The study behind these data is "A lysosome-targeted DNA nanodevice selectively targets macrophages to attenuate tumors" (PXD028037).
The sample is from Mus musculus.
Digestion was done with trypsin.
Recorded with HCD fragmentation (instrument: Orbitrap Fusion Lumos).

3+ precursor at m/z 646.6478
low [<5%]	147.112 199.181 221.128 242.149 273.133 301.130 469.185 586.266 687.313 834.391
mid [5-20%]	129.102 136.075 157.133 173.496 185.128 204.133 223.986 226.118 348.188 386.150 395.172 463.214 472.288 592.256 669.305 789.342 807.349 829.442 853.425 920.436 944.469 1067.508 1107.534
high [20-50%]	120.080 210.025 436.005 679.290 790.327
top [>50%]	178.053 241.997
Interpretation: LAPQC(+57.02)TVTFLQSEDGSGK
Reliability: almost certain
Could also be: none in contention
Modifications: carbamidomethylation on C5; Formula: C82H132N22O30S; Error: +0.8 ppm; Share of listed intensity explained: 38%; Bonds covered: 10 of 17; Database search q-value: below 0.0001; Source protein: Hexokinase-3 (Hk3, Q3TRM8); Location: 887-904; Protein's organism: Mus musculus; Precursor neutral mass: 1936.922 Da; Residues whose order the peaks leave open: L1-A2, P3-T8, G15-S16
Fragment ions:
immonium F	120.080
y1-18	129.102
y1	147.112
a2	157.133
b2	185.128
y2	204.133
y4	348.188
int PQC(+57.02)	386.150
y8-18^2+	395.172
y5	463.214
int PQC(+57.02)TV	586.266
y6	592.256
y7	679.290
int PQC(+57.02)TVT	687.313
y8-18	789.342
y8-17	790.327
y8	807.349
b8-18	853.425
y9	920.436
y10	1067.508